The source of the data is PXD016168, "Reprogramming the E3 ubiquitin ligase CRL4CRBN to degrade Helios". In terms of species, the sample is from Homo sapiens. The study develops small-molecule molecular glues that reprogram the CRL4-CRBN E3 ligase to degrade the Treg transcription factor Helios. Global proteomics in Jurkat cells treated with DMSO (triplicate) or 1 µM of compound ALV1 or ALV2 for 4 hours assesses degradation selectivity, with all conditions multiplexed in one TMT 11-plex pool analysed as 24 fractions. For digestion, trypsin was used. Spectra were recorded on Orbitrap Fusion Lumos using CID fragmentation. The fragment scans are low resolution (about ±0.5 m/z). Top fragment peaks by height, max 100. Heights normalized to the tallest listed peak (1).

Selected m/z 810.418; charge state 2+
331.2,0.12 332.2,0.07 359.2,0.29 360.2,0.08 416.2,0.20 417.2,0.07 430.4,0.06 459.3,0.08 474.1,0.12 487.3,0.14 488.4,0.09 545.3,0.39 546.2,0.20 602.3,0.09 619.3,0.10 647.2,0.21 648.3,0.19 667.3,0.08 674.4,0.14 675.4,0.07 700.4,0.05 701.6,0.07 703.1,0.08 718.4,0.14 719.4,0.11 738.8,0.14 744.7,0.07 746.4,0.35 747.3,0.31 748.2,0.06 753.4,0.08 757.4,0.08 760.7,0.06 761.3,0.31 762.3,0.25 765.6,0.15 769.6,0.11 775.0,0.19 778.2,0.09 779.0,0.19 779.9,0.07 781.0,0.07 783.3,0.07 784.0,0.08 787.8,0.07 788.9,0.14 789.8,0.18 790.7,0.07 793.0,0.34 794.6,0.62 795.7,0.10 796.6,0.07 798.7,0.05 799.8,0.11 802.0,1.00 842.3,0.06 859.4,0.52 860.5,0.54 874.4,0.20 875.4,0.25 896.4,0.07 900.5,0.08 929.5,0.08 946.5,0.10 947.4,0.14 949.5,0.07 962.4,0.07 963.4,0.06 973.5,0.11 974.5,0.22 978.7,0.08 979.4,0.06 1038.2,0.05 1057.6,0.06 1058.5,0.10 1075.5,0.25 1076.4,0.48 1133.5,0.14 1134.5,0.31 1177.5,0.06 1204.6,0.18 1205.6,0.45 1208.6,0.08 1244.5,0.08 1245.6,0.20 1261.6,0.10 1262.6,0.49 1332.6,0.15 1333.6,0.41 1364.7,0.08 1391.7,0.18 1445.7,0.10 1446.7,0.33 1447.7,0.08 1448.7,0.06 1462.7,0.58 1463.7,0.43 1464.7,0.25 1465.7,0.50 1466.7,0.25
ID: (tmt)-EQC(cam)VLSEEQIR
Confidence: 0.99
Modified residues: a TMT 6/10/11-plex tag on the N-terminus and carbamidomethylation on C3 | Intensity explained: 27% | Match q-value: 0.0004 | Source protein: Oxysterols receptor LXR-beta (NR1H2, P55055) | Protein's organism: Homo sapiens | Residues the ladder does not order: none
Annotated peaks: {"331.2": "a(1)", "359.2": "b(1)", "360.2": "b(1) isotope", "416.2": "y(3)", "417.2": "y(3) isotope", "459.3": "a(2)", "487.3": "b(2)", "545.3": "y(4)", "619.3": "a(3)", "647.2": "b(3)", "674.4": "y(5)", "675.4": "y(5) isotope", "718.4": "a(4)", "746.4": "b(4)", "761.3": "y(6)", "859.4": "b(5)", "874.4": "y(7)", "929.5": "b(6)-NH3", "946.5": "b(6)", "973.5": "y(8)", "1057.6": "b(7)-H2O", "1058.5": "b(7)-NH3", "1075.5": "b(7)", "1133.5": "y(9)", "1204.6": "b(8)", "1244.5": "y(10)-NH3", "1261.6": "y(10)", "1332.6": "b(9)", "1445.7": "b(10)"}